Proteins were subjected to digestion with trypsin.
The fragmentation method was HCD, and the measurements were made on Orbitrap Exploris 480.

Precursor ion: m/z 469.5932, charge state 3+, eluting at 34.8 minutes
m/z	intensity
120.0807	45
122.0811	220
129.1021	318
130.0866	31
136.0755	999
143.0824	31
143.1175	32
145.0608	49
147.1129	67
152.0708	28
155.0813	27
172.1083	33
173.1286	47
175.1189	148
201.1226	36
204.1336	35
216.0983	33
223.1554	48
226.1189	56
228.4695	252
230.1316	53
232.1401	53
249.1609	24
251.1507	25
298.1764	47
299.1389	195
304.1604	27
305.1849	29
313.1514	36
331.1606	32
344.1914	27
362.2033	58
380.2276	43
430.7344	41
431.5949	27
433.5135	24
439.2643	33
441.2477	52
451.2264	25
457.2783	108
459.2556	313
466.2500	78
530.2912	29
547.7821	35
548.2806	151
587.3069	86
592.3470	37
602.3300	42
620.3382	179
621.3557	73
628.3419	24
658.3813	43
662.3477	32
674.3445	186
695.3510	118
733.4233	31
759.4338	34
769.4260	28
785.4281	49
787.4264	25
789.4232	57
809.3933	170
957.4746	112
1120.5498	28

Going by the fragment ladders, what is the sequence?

Since the precursor at m/z 469.5932 has charge 3+, its neutral mass is 1405.758 Da.

With water plus a proton (19.018) as the starting point, the y ladder from the C-terminus reads:
y1 147.1129: +128.0951 = K
y2 204.1336: +57.0207 = G
y3 305.1849: +101.0513 = T
y4 362.2033: +57.0184 = G
y5 459.2556: +97.0523 = P
y6 530.2912: +71.0356 = A
y7 587.3069: +57.0157 = G
y8 674.3445: +87.0376 = S
y9 787.4264: +113.0819 = L/I
Spacing between the final y ion and MH+: 619.34 = unidentified residues

The b ladder begins at 1.007 (a proton) and is read from the N-terminus:
b ion 344.1914: +343.1841 = unidentified residues
b ion 457.2783: +113.0869 = L/I
b ion 620.3382: +163.0599 = Y
b ion 733.4233: +113.0851 = L/I

Sequence with mass gaps: (343.1841 Da)LYLSGAPGTGK. Mass does not tell L from I, so L stands for either.

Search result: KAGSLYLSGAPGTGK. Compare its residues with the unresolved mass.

- KAGS: calculated 343.186, observed 343.1841
Total: 1405.757 Da calculated, 1405.758 Da from the precursor.

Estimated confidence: very strong
Peak assignments: y1+ = 147.11 | y2+ = 204.13 | y3+ = 305.18 | y4+ = 362.20 | y5+ = 459.26 | y5++ = 230.13 | y6+ = 530.29 | y7+ = 587.31 | y8+ = 674.34 | y9+ = 787.43 | b4+ = 344.19 | b5+ = 457.28 | b6+ = 620.34 | b7+ = 733.42 | y1-H2O+ = 129.10 | y1-NH3+ = 130.09 | y5-H2O+ = 441.25 | y9-H2O+ = 769.43 | b3-H2O++ = 120.08 | b5-H2O+ = 439.26 | b9-NH3++ = 430.73 | b10-NH3++ = 466.25 | a6+ = 592.35 | internal GS = 145.06 | internal PG = 155.08 | internal SL-CO = 173.13 | internal SL = 201.12 | internal AGS = 216.10 | internal GAP = 226.12 | internal SGAP = 313.15 | imm Y = 136.08
Probable co-eluting peptide: KNFPFER (2+, m/z 469.25): y1+ = 175.12 | y2+ = 304.16 | y3+ = 451.23 | y4+ = 548.28 | y5+ = 695.35 | y6+ = 809.39